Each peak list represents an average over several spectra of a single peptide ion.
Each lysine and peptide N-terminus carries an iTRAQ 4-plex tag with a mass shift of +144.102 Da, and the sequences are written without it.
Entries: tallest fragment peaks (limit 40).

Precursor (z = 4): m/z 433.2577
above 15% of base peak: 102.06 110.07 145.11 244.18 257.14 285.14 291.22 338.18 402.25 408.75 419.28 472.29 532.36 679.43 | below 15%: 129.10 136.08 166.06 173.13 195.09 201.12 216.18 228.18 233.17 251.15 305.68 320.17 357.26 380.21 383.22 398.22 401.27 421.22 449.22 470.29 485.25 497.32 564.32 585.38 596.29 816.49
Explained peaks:
m/z 291.22: y1+
m/z 419.28: y2+
m/z 532.36: y3+
m/z 679.43: y4+
m/z 816.49: y5+
m/z 408.75: y5++
m/z 244.18: b1+
m/z 357.26: b2+
m/z 472.29: b3+
m/z 585.38: b4+
m/z 401.27: y2-H2O+
m/z 402.25: y2-NH3+
m/z 564.32: y8-H2O++
m/z 216.18: a1+
m/z 173.13: internal SI-CO
m/z 201.12: internal SI
m/z 251.15: internal IH
m/z 257.14: internal HF-CO
m/z 285.14: internal HF
m/z 320.17: internal SIH-H2O
m/z 338.18: internal SIH
m/z 398.22: internal IHF
m/z 485.25: internal SIHF
m/z 102.06: Imm-E
m/z 110.07: Imm-H
m/z 145.11: intact tag
Possible peptides:
1. VLDLESIHFIQK: firm, 99%
Calculated mass: 1729.0018 Da
Share of listed intensity explained: 89%
Cleavages seen: 9 of 11
Order not fixed by the main ion series: E5-I7

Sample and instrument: Material from Plasmodium falciparum was analysed. The spectra were recorded with HCD fragmentation.